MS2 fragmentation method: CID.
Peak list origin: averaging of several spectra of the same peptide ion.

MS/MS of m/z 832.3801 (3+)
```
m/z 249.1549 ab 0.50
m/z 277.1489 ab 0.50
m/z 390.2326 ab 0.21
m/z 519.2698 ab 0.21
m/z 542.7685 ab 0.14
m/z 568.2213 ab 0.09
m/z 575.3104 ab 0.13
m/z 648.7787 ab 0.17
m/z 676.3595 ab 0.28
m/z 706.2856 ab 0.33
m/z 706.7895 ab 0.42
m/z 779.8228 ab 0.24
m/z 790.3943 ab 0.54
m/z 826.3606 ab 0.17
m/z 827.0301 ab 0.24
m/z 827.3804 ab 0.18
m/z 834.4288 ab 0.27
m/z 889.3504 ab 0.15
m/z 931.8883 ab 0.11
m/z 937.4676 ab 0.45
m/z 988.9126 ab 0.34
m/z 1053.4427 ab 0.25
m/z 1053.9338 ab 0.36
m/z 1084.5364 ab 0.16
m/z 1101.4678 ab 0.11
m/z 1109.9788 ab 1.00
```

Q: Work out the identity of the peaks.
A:
mz,ion
575.31,y(4)
676.36,y(5)
790.39,y(6)
937.47,y(7)
1084.54,y(8)
542.77,y(8)^2
931.89,y(14)^2
988.91,y(15)^2
1053.44,y(16)^2
1109.98,y(17)^2
277.15,b(2)
390.23,b(3)
519.27,b(4)
648.78,b(10)^2
706.29,b(11)^2
779.82,b(12)^2
1053.93,b(16)^2
1101.47,b(17)-H2O^2
249.15,a(2)
826.36,prec-H2O^3
706.79,b(11)^2 isotope

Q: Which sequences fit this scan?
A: YILENC[Carbamidomethyl]KEDMDFFNTWIEK (99%)

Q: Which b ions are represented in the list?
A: b2, b3, b4, b10, b11, b12 and b16.